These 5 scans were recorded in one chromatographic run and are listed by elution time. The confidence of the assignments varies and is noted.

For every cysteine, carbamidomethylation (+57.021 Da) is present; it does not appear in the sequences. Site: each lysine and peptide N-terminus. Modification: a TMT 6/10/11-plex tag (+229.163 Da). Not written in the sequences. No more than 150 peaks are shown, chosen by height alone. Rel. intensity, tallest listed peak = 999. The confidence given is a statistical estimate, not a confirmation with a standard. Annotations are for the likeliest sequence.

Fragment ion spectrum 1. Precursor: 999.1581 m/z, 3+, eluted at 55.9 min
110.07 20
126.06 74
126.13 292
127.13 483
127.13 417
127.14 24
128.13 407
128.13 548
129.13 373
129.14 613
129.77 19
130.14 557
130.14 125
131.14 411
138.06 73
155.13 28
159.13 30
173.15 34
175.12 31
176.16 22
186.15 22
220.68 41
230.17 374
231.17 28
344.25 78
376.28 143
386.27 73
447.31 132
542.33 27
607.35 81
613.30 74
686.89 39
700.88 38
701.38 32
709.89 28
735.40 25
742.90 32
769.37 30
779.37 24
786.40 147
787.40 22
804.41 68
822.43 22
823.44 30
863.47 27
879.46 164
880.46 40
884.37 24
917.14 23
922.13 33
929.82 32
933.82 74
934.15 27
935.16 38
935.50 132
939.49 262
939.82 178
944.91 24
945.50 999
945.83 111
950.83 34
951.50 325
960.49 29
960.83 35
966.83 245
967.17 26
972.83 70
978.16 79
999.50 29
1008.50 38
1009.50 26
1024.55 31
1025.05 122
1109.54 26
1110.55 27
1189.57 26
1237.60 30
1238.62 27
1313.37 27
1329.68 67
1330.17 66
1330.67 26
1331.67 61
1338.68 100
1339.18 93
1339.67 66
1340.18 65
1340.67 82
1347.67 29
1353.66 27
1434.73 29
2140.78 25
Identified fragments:
376.28 y1
447.31 y2
607.35 y3
735.40 y4
822.43 y5
879.46 y6
1008.50 y7
1109.54 y8
1237.60 y9
386.27 b1
884.37 b5
542.33 b3-H3PO4
786.40 b5-H3PO4
700.88 b8-H3PO4++
945.50 b12-H3PO4++
230.17 cleaved tag
126.13 tag reporter
127.13 tag reporter
127.13 tag reporter
127.14 tag reporter
128.13 tag reporter
128.13 tag reporter
129.13 tag reporter
129.14 tag reporter
130.14 tag reporter
130.14 tag reporter
131.14 tag reporter
231.17 cleaved tag M+1
701.38 b8-H3PO4++ M+1
787.40 b5-H3PO4 M+1
880.46 y6 M+1
1009.50 y7 M+1
1110.55 y8 M+1
1238.62 y9 M+1
First choice: RSS[Phospho]EDKQEM[Oxidation]LQTEGSQCAK - low, 55%; else RS[Phospho]SEDKQEM[Oxidation]LQTEGSQCAK - low, 45%
The fragments leave the site open.
Species: Mus musculus
Precursor neutral mass: 2994.452 Da

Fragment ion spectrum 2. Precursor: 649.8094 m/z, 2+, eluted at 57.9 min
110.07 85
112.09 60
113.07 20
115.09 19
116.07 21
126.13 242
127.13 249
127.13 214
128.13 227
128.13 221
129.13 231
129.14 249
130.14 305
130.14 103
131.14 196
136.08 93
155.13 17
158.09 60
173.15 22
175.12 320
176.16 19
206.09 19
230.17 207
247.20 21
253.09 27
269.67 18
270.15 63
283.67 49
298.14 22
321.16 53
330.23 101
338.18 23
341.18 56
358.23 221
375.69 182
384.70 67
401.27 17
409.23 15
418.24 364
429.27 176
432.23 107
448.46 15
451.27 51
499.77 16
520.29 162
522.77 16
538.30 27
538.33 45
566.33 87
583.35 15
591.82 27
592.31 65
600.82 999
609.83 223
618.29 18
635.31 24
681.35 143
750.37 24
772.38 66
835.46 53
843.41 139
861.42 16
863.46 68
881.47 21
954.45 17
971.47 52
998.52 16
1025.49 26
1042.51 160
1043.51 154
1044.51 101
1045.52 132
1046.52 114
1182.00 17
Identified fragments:
175.12 y1
338.18 y2
451.27 y3
358.23 b1
429.27 b2
566.33 b3
681.35 b4
341.18 b4++
158.09 y1-NH3
321.16 y2-NH3
520.29 y4-H3PO4
635.31 y5-H3PO4
772.38 y6-H3PO4
843.41 y7-H3PO4
750.37 b5-H3PO4
375.69 b5-H3PO4++
863.46 b6-H3PO4
432.23 b6-H3PO4++
330.23 a1
401.27 a2
538.33 a3
600.82 prec-H3PO4++
253.09 int HD
110.07 imm. H
112.09 imm. R-NH3
136.08 imm. Y
230.17 cleaved tag
126.13 tag reporter
127.13 tag reporter
127.13 tag reporter
128.13 tag reporter
128.13 tag reporter
129.13 tag reporter
129.14 tag reporter
130.14 tag reporter
130.14 tag reporter
131.14 tag reporter
First choice: QAHDS[Phospho]LYR - high, 99%
Intensity explained: 74%
Species: Mus musculus
Precursor neutral mass: 1297.604 Da
Residues the ladder does not order: none

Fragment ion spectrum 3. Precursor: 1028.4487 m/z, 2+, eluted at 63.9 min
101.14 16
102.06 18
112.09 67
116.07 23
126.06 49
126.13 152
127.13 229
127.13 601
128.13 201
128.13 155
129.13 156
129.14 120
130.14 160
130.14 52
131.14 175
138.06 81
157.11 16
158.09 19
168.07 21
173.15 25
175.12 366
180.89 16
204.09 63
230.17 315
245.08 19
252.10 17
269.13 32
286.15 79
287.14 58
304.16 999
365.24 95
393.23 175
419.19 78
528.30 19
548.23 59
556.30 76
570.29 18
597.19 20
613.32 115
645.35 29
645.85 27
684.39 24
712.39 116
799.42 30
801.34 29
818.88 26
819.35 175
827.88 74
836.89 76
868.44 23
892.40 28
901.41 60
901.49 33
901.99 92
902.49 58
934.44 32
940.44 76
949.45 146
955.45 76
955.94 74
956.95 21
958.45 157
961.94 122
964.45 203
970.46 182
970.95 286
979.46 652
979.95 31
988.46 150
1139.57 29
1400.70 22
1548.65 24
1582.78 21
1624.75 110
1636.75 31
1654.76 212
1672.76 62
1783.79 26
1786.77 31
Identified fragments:
175.12 y1
304.16 y2
419.19 y3
548.23 y4
819.35 y7
393.23 b1
556.30 b2
613.32 b3
712.39 b4
799.42 b5
157.11 y1-H2O
158.09 y1-NH3
286.15 y2-H2O
287.14 y2-NH3
801.34 y7-H2O
868.44 b6-H3PO4
1139.57 b8-H3PO4
570.29 b8-H3PO4++
1654.76 b13-H3PO4
827.88 b13-H3PO4++
1783.79 b14-H3PO4
892.40 b14-H3PO4++
365.24 a1
528.30 a2
684.39 a4
979.46 prec-H3PO4++
245.08 int ED
102.06 imm. E
112.09 imm. R-NH3
230.17 cleaved tag
126.13 tag reporter
127.13 tag reporter
127.13 tag reporter
128.13 tag reporter
128.13 tag reporter
129.13 tag reporter
129.14 tag reporter
130.14 tag reporter
130.14 tag reporter
131.14 tag reporter
First choice: YYGVSS[Phospho]RDAAEEDER - fairly high, 95%
Intensity explained: 70%
Species: Mus musculus
Precursor neutral mass: 2054.883 Da
Residues the ladder does not order: S6-D8, A9-E11

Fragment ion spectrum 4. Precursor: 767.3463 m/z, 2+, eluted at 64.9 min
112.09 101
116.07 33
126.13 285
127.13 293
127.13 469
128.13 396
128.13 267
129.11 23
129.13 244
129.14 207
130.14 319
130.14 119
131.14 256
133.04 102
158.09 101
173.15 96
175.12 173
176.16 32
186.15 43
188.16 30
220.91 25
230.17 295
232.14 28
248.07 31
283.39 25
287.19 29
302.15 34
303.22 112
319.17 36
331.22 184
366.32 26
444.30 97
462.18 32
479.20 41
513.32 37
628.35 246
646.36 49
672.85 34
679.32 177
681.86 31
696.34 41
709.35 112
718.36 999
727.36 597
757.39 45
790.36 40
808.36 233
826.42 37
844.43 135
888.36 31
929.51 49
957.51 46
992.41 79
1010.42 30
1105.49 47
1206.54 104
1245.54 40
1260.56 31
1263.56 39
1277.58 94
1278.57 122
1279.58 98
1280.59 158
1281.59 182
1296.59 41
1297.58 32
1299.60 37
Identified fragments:
175.12 y1
232.14 y2
319.17 y3
479.20 y4
679.32 y6
808.36 y7
331.22 b1
444.30 b2
158.09 y1-NH3
302.15 y3-NH3
462.18 y4-NH3
790.36 y7-H2O
992.41 y9-H3PO4
1105.49 y10-H3PO4
513.32 b3-H3PO4
628.35 b4-H3PO4
757.39 b5-H3PO4
844.43 b6-H3PO4
957.51 b7-H3PO4
303.22 a1
718.36 prec-H3PO4++
248.07 int CS
112.09 imm. R-NH3
129.11 imm. R
133.04 imm. C(cam)
230.17 cleaved tag
126.13 tag reporter
127.13 tag reporter
127.13 tag reporter
128.13 tag reporter
128.13 tag reporter
129.13 tag reporter
129.14 tag reporter
130.14 tag reporter
130.14 tag reporter
131.14 tag reporter
First choice: TLS[Phospho]DESLCSGR - high, 99%
Intensity explained: 73%
Species: Mus musculus
Precursor neutral mass: 1532.678 Da
Residues the ladder does not order: S3-D4, S6-L7

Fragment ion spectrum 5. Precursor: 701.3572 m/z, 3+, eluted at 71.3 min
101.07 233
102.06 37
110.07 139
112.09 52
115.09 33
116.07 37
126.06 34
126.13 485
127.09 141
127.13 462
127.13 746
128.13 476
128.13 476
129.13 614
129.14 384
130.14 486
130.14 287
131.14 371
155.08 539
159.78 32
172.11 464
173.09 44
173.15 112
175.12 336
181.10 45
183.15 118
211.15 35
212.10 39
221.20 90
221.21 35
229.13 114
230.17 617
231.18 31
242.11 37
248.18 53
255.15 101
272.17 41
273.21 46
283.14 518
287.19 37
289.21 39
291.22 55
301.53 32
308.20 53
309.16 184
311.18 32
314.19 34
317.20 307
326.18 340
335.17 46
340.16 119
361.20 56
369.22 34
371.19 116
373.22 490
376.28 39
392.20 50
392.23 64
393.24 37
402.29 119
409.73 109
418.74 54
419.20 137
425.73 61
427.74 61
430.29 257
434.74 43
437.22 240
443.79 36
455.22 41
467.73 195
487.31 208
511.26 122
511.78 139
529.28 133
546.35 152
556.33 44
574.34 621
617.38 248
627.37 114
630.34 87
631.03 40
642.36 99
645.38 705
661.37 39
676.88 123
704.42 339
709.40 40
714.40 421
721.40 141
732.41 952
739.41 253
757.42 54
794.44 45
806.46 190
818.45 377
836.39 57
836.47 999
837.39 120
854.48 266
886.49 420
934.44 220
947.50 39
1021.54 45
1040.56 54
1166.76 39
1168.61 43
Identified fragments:
175.12 y1
373.22 y3
837.39 y7
419.20 y7++
934.44 y8
467.73 y8++
317.20 b1
430.29 b2
487.31 b3
574.34 b4
645.38 b5
732.41 b6
886.49 b8
1040.56 b10
1168.61 b11
529.28 y5-H3PO4
642.36 y6-H3PO4
739.41 y7-H3PO4
836.47 y8-H3PO4
418.74 y8-H3PO4++
1021.54 y10-H3PO4
556.33 b4-H2O
627.37 b5-H2O
714.40 b6-H2O
289.21 a1
402.29 a2
546.35 a4
617.38 a5
704.42 a6
127.09 int PG-CO
155.08 int PG
183.15 int PL-CO
211.15 int PL
212.10 int GPG
242.11 int SPG
283.14 int PGQ
308.20 int PPL
309.16 int PGPG
340.16 int GPGQ
437.22 int PGPGQ
101.07 imm. Q
112.09 imm. R-NH3
230.17 cleaved tag
126.13 tag reporter
127.13 tag reporter
127.13 tag reporter
128.13 tag reporter
128.13 tag reporter
129.13 tag reporter
129.14 tag reporter
130.14 tag reporter
130.14 tag reporter
131.14 tag reporter
231.18 cleaved tag M+1
First choice: SIGSASPGPGQPPLSS[Phospho]PTR - fairly high, 85%; else SIGSASPGPGQPPLS[Phospho]SPTR - very low, 10%
The fragments leave the site open.
Intensity explained: 78%
Species: Mus musculus
Precursor neutral mass: 2101.050 Da
Residues the ladder does not order: P7-G8, P9-G10, P13-S16, P17-T18

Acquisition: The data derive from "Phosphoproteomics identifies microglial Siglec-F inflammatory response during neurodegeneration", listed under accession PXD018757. The origin of the sample is Mus musculus. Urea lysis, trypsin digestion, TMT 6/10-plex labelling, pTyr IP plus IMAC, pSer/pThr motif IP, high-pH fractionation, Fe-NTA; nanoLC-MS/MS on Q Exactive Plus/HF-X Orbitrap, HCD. Recorded for this sample: method: TMT labelled, phosphopeptide enrichment, LC-MS/MS. Proteins were digested with trypsin. Fragmented using HCD.